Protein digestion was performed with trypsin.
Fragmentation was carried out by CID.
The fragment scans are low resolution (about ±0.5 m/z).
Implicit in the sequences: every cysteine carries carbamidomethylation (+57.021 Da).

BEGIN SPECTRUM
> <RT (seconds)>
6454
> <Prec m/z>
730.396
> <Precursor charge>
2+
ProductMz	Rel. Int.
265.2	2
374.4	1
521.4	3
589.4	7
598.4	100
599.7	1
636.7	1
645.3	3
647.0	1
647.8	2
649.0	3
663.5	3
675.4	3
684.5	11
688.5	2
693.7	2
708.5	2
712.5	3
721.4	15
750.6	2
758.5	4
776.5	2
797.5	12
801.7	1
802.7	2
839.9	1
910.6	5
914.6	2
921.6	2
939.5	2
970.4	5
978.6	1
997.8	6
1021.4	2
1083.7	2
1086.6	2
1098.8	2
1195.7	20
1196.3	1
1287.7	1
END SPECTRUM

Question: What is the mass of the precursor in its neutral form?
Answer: It is 1458.777 Da, since (m/z − 1.00728) × 2 gives that value.

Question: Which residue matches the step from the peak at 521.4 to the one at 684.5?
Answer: Gap 163.1: tyrosine (Y), residue mass 163.1.

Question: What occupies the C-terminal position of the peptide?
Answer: Lysine, i.e. K.

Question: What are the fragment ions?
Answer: b2 = 265.2, y4 = 521.4, y10-H2O(2+) = 589.4, y10(2+) = 598.4, b6-H2O = 645.3, y11(2+) = 649.0, b6 = 663.5, y5 = 684.5, parent-H2O(2+) = 721.4, b7-H2O = 758.5, b7 = 776.5, y6 = 797.5, y7 = 910.6, b8 = 939.5, y8 = 997.8, b9 = 1086.6, y9 = 1098.8, y10 = 1195.7

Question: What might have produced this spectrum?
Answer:
* YTPTSILYFNLK (confident, 99%)